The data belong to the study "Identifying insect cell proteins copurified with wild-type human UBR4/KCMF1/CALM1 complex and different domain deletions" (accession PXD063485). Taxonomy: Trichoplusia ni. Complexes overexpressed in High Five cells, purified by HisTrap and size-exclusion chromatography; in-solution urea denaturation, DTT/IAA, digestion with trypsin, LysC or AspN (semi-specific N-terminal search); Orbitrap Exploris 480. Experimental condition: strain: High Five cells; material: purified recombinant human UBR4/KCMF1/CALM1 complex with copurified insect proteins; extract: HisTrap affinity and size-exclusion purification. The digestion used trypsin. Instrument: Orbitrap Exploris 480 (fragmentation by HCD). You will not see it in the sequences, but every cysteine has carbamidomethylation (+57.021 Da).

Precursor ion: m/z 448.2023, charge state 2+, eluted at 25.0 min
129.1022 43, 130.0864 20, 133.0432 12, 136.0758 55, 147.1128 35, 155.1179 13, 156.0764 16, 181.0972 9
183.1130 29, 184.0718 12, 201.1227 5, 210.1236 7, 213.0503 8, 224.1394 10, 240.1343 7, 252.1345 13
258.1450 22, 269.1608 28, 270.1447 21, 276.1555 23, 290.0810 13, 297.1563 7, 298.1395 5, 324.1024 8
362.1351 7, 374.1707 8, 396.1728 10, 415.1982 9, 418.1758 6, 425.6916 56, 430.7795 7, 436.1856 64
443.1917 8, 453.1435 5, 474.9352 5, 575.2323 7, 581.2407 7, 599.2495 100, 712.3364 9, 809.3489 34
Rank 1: NS(-h2o)LYCEK
ID confidence: fairly confident
Other possibilities: n/a
Mods: dehydration on S2
Molecular formula: C38H58N10O13S
Monoisotopic mass: 894.3906 Da
Matched intensity: 70%
Order not shown by the fragments: N1-S2
Interpreted peaks: 147.1128 y1, 276.1555 y2, 436.1856 y3, 599.2495 y4, 712.3364 y5, 184.0718 b2, 297.1563 b3, 129.1022 y1-H2O, 130.0864 y1-NH3, 258.1450 y2-H2O, 418.1758 y3-H2O, 581.2407 y4-H2O, 443.1917 b4-NH3, 156.0764 a2, 269.1608 a3, 155.1179 internal S(-h2o)L-CO, 183.1130 internal S(-h2o)L, 290.0810 internal CE, 324.1024 internal YC, 453.1435 internal YCE, 133.0432 imm(C(cam)), 136.0758 imm(Y)